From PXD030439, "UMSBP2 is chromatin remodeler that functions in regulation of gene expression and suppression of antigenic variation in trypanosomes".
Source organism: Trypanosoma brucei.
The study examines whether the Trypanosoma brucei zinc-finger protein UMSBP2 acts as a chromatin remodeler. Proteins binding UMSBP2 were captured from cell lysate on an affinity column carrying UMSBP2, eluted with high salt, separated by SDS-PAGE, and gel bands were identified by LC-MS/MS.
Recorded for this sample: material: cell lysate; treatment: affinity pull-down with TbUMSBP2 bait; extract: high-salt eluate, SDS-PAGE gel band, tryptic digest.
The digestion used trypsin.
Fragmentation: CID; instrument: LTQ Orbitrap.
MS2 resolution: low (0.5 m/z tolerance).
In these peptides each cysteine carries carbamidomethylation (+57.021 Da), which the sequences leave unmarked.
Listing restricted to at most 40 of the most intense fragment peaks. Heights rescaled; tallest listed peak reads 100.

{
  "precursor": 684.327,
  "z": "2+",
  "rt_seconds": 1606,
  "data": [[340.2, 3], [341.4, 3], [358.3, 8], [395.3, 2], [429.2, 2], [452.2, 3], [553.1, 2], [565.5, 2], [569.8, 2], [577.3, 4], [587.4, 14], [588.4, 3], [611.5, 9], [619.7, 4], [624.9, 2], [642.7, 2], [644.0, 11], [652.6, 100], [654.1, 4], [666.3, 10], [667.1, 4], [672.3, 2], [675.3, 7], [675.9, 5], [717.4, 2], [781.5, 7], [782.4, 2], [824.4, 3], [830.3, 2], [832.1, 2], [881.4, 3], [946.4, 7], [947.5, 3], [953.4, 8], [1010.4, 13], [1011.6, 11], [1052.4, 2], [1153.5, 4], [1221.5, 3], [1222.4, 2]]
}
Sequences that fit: {"RAPFDM[Oxidation]FEPNK": "90%"}
Modifications: oxidation on M6; Chemical formula: C61H90N16O18S; Calculated monoisotopic mass: 1366.6340 Da; Backbone bonds with an ion: 4 of 10; Stretches of unproven order: R1-D5, M6-F7, P9-N10
Peak assignments: 340.2 (y3-H2O), 358.3 (y3), 587.4 (b5), 588.4 (b5 M+1), 611.5 (b10^2+), 717.4 (b6-NH3), 781.5 (y6), 782.4 (y6 M+1), 881.4 (b7), 1010.4 (b8), 1221.5 (b10), 1222.4 (b10 M+1)